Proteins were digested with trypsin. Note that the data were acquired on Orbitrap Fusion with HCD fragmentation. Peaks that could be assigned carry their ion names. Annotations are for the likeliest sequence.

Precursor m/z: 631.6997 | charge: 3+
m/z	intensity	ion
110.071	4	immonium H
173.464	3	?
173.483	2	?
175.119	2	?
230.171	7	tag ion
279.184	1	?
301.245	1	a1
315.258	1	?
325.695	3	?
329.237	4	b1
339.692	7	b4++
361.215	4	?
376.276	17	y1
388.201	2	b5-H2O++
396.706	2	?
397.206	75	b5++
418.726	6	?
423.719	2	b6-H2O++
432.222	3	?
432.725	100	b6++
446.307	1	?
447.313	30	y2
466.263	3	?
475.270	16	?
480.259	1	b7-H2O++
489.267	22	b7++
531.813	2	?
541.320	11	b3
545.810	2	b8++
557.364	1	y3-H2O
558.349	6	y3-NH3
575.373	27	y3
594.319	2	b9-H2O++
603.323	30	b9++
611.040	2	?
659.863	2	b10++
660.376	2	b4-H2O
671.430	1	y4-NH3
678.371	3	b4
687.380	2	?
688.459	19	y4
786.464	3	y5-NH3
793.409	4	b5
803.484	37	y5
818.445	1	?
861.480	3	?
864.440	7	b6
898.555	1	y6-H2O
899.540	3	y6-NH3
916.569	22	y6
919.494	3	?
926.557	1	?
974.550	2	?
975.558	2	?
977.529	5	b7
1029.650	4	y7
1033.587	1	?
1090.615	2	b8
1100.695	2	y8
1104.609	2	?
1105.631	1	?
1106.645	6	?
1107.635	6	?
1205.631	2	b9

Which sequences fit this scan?
(+229.16)-VPDHDAIIDLQAK(+229.16) (confident)

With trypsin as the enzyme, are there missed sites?
No.

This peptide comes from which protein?
Uncharacterized protein (CHLRE_06g268800v5, A0A2K3DN83), residues 85 to 97 (shared; other genes: 2).

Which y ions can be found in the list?
y1, y2, y3, y4, y5, y6, y7 and y8.